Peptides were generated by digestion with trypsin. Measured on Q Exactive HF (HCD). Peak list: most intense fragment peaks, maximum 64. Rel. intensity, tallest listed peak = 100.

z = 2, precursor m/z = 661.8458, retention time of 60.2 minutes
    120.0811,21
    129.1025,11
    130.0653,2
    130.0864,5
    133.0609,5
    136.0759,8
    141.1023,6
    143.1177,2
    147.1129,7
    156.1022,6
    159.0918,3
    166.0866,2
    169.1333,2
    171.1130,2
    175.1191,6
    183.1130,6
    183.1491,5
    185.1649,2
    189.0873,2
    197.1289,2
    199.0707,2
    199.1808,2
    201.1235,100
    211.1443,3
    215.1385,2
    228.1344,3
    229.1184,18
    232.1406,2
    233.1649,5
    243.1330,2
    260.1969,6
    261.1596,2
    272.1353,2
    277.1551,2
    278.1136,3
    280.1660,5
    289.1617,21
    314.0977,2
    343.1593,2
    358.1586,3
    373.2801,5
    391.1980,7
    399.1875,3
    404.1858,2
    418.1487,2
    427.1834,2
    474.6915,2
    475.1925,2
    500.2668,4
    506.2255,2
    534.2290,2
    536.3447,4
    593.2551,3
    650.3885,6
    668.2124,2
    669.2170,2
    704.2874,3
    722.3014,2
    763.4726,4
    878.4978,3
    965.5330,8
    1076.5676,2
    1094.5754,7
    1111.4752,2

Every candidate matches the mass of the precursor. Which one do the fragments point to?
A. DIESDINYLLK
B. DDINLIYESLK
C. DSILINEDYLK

Option A, DIESDINYLLK. Counting the matched b and y ions gives 11 for A, 2 for B and 2 for C.

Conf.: 99%
Peak identities: [(129.10, "y1-H2O"), (130.09, "y1-NH3"), (136.08, "Y immonium"), (147.11, "y1"), (201.12, "a2"), (215.14, "int. IE-CO"), (228.13, "int. IN"), (229.12, "b2"), (243.13, "int. IE"), (260.20, "y2"), (277.16, "int. YL"), (278.11, "int. NY"), (343.16, "int. DIN"), (358.16, "b3"), (373.28, "y3"), (391.20, "int. INY"), (427.18, "b4-H2O"), (506.23, "int. DINY"), (536.34, "y4"), (650.39, "y5"), (763.47, "y6"), (878.50, "y7"), (965.53, "y8"), (1076.57, "y9-H2O"), (1094.58, "y9")]